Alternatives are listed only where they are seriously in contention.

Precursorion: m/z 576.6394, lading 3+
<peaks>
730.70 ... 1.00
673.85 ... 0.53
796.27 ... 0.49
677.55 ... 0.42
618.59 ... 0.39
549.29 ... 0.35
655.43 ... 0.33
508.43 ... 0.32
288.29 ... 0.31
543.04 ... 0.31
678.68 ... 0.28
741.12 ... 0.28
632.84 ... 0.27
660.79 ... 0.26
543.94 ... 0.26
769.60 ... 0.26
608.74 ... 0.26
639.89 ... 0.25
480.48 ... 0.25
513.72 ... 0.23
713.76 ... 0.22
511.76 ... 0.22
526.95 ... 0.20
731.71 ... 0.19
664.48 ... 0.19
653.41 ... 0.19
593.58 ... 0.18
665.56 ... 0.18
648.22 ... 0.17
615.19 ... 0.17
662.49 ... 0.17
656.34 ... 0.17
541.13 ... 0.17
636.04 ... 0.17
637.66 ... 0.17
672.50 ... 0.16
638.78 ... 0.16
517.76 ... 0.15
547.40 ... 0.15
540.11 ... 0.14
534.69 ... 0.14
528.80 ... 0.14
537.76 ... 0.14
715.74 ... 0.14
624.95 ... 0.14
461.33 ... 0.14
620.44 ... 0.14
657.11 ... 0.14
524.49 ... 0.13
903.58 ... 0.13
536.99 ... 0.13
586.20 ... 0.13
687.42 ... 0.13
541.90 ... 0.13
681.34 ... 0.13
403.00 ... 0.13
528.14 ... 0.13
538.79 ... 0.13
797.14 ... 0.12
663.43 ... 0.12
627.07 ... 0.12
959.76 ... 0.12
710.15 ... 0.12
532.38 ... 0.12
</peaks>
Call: HMLAAMNPGKIFEIR - 99%
Mods: none | Calculated monoisotopic mass: 1726.9011 Da | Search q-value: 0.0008 | Neutral mass: 1726.896 Da
Ions assigned:
ion	m/z
y13^2	730.70
y12^2	673.85
y14^2	796.27
y5	677.55
b6	655.43
y2	288.29
b7	769.60
y8^2	480.48
b6 13C	656.34
y9^2	537.76
b5	524.49
y8	959.76

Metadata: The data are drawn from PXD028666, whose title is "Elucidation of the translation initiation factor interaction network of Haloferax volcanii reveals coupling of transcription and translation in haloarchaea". The sample was obtained from Haloferax volcanii. The sample: material: cytoplasmic extract, nickel affinity eluate; extract: His6-tag co-affinity isolation, tryptic digest. Digestion was done with trypsin. Peptides were fragmented with CID and the spectra were recorded on LTQ Orbitrap Velos. Fragment m/z values are accurate only to about 0.5.